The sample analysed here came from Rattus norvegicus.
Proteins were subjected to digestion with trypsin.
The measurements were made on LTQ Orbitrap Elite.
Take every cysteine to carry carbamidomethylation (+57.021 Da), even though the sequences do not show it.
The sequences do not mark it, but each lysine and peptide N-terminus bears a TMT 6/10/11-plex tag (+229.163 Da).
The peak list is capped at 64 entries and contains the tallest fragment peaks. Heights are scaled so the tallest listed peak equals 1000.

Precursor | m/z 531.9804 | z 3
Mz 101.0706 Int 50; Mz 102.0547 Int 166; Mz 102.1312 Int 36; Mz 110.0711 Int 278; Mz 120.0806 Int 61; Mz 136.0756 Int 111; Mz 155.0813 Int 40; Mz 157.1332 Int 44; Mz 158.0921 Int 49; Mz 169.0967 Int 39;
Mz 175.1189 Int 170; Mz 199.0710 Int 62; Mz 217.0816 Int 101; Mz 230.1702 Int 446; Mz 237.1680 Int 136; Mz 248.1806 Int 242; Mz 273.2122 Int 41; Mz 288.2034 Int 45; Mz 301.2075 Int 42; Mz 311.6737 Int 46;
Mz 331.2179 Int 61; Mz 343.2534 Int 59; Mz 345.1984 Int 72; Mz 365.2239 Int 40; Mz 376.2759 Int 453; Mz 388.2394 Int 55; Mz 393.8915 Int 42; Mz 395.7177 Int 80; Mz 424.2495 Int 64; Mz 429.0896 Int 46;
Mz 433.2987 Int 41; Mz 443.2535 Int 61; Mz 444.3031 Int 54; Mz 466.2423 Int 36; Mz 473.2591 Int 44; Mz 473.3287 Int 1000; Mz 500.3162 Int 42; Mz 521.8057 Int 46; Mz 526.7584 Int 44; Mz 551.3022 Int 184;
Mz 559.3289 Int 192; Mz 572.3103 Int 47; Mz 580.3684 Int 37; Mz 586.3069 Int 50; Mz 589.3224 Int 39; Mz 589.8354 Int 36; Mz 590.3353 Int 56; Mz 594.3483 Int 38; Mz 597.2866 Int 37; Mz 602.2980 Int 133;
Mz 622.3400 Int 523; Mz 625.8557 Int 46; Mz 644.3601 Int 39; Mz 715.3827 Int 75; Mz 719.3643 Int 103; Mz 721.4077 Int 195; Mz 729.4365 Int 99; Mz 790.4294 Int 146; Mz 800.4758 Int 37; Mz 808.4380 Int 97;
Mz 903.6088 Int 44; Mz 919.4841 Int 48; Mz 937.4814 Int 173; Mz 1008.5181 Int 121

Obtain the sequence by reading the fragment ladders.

The precursor's neutral mass is 1592.919 Da, given m/z 531.9804 and charge 3+.

For the b series, read from the N-terminus and start from a proton (1.007):
b1 301.2075: +300.2002 = A with the terminal +229.16
b2 388.2394: +87.0319 = S
b3 551.3022: +163.0628 = Y
b4 622.3400: +71.0378 = A
b5 721.4077: +99.0677 = V
b6 808.4380: +87.0303 = S
b7 937.4814: +129.0434 = E
b8 1008.5181: +71.0367 = A
Taking water and the last b ion from MH+ leaves 567.40 = a gap that this step does not resolve

Putting the steps together: ASYAVSEA<567.40>. This is not a full sequence.

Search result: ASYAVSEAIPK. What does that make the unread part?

567.40 Da is IPK(tmt), whose residues add up to 567.395.
The whole peptide comes to 1592.918 Da, against 1592.919 measured.

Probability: 99%
Peak annotations:
imm. E: 102.0547
imm. Y: 136.0756
int. SE-H2O: 199.0710
int. SE: 217.0816
tag ion: 230.1702
y2++: 237.1680
a1: 273.2122
b1: 301.2075
y1: 376.2759
b2: 388.2394
y2: 473.3287
b3: 551.3022
a4: 594.3483
b4: 622.3400
b5: 721.4077
b6-H2O: 790.4294
b6: 808.4380
b7: 937.4814
b8: 1008.5181